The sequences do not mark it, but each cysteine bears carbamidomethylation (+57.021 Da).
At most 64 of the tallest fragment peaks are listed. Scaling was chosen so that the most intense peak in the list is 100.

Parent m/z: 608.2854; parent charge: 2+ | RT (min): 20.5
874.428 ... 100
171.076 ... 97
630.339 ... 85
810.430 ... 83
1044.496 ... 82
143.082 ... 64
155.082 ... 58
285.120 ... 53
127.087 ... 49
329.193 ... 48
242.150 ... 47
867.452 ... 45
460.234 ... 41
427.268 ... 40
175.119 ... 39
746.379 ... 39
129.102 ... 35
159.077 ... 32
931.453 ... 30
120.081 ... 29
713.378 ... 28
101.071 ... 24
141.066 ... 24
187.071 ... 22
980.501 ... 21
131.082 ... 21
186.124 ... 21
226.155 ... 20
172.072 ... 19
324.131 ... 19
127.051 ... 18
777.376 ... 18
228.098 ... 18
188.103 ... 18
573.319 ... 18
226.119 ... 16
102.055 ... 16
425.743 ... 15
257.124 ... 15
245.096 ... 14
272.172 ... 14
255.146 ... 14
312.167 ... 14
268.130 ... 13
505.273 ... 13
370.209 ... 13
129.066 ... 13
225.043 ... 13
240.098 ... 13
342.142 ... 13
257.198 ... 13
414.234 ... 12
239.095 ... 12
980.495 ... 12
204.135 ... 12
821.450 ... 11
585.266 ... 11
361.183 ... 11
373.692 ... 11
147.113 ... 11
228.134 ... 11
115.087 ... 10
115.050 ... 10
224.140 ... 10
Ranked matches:
- GGGP[Oxidation]GPM[Oxidation]GLMGPR (more likely than not, 80%)
- GGGP[Oxidation]GP[Oxidation]MGLMGPR (less likely, 10%)
Observed mass: 1214.556 Da
Fragment matches, taking the likeliest candidate: y1 = 175.119, y2 = 272.172, y3 = 329.193, y4 = 460.234, y5 = 573.319, y6 = 630.339, y7 = 777.376, y8 = 874.428, y9 = 931.453, y10 = 1044.496, b2 = 115.050, b3 = 172.072, b4 = 285.120, b5 = 342.142, y2-NH3 = 255.146, y3-NH3 = 312.167, y7-CH4SO = 713.378, y8-CH4SO = 810.430, y9-CH4SO = 867.452, y10-CH4SO = 980.501, b5-H2O = 324.131, a4 = 257.124, internal GGP[Oxidation] = 228.098, internal P[Oxidation]GP = 268.130, internal P[Oxidation]GPM[Oxidation]GL = 585.266

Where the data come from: In terms of species, the sample is from Equus caballus. The sample: material: superficial digital flexor tendon fascicles; time: foetus (6-9 months gestation). Protease used: trypsin. The instrument in this experiment was Q Exactive.